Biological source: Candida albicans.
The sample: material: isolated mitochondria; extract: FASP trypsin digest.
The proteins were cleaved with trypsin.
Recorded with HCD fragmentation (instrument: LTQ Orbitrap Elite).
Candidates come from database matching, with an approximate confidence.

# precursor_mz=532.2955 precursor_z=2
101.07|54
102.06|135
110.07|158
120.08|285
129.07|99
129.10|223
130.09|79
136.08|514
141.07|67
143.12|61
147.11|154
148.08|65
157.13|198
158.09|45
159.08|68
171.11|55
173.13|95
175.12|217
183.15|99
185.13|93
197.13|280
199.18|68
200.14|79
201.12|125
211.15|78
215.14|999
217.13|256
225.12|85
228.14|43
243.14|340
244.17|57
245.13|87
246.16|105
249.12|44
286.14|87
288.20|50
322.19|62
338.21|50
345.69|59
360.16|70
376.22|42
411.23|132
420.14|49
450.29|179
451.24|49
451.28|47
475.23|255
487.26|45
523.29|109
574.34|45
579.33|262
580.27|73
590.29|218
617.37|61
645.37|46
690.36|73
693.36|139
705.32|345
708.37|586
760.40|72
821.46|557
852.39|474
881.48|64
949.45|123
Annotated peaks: 147.11 -> y1 +K, 450.29 -> y3 +FR, 579.33 -> y4 +E, 708.37 -> y5 +E, 821.46 -> y6 +I, 411.23 -> y6++, 243.14 -> b2 +EI, 129.10 -> y1-H2O, 130.09 -> y1-NH3, 690.36 -> y5-H2O, 345.69 -> y5-H2O++, 225.12 -> b2-H2O, 338.21 -> b3-H2O, 102.06 -> a1, 215.14 -> a2, 523.29 -> parent-H2O++, 120.08 -> immonium F
Sequence: EIIEEFRK [confident]
Precursor error: +5.2 ppm; Explained intensity: 44%; Bonds covered: 5 of 7; Observed mass: 1062.576 Da; Residues the ladder does not order: E1-I2, F6-R7
Further peaks fit a co-eluting peptide: LPFDSQEAR, charge 2, m/z 531.77; its peaks: 175.12 -> y1, 211.15 -> b2, 246.16 -> y2, 590.29 -> y5, 705.32 -> y6, 852.39 -> y7, 949.45 -> y8